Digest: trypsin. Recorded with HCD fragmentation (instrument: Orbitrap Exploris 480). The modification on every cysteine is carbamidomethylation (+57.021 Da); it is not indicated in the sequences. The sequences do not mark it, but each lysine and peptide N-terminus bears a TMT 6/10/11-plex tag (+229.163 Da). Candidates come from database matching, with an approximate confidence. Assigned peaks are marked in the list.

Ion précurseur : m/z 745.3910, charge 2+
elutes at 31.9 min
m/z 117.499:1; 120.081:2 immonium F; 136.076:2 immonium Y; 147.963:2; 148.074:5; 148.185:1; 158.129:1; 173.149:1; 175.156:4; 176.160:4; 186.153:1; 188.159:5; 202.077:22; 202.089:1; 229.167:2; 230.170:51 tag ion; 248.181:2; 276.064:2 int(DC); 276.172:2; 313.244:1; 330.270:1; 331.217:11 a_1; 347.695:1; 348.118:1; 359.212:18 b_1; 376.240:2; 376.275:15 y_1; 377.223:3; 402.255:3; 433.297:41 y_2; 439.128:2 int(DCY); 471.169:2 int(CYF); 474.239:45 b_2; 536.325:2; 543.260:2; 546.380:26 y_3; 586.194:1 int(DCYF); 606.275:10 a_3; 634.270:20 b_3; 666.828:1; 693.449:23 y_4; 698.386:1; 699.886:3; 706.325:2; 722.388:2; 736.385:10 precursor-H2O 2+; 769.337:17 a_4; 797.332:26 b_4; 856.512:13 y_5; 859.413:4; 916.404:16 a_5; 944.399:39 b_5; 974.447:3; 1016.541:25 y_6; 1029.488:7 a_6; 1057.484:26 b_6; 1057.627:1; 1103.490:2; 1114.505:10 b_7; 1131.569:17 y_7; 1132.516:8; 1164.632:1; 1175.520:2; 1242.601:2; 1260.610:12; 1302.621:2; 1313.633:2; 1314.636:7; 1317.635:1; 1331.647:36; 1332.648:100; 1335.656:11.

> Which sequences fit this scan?
EDCYFLGK (confidence 99%)

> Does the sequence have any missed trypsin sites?
Count: 0.

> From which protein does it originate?
Ribosome maturation factor RimM (rimM, A0A1Z3W3Z3, Chryseobacterium indologenes), residues 4 to 11.

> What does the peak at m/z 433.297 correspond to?
mz=433.297; ion=y_2; description=the last 2 residues (GK), charge 1+